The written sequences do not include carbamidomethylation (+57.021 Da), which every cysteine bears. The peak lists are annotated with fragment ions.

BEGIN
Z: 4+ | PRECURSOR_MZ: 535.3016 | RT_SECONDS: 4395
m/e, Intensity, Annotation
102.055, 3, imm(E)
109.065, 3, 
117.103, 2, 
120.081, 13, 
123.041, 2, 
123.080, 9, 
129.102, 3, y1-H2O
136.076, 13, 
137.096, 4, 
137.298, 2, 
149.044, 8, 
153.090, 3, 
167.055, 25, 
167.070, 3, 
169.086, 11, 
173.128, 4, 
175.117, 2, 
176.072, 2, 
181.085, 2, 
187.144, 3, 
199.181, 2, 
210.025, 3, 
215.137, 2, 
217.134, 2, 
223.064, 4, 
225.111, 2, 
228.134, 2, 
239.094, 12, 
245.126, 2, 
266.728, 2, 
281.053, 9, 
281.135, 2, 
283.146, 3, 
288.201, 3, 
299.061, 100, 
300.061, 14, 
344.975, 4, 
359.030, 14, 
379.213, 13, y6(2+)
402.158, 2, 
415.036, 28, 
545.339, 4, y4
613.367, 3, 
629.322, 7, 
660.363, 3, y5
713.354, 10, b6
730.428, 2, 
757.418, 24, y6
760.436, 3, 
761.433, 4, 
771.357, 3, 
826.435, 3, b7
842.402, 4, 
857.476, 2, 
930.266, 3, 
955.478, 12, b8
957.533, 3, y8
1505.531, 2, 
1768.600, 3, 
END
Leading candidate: LAQREDLEIISIPDELRK
How sure: 0.90
Formula: C93H160N26O31; Monoisotopic mass: 2137.1743 Da; Mass error: +1.4 ppm; Matched intensity: 18%; Cleavages seen: 7 of 17; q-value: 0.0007; Protein match: Uncharacterized protein (PTTT1_LOCUS6797, A0A8J9SZC6); Neutral mass: 2137.177 Da; Residues whose order the peaks leave open: L1-D6, S11-I12, E15-K18

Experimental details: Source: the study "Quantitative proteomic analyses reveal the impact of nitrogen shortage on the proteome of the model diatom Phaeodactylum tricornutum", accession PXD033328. This sample is of Phaeodactylum tricornutum origin. Conditions of this sample: strain: Pt1 CCMP2561; material: cells; time: 7 days. The digestion used trypsin. Fragmentation by HCD; spectra measured on Q Exactive HF.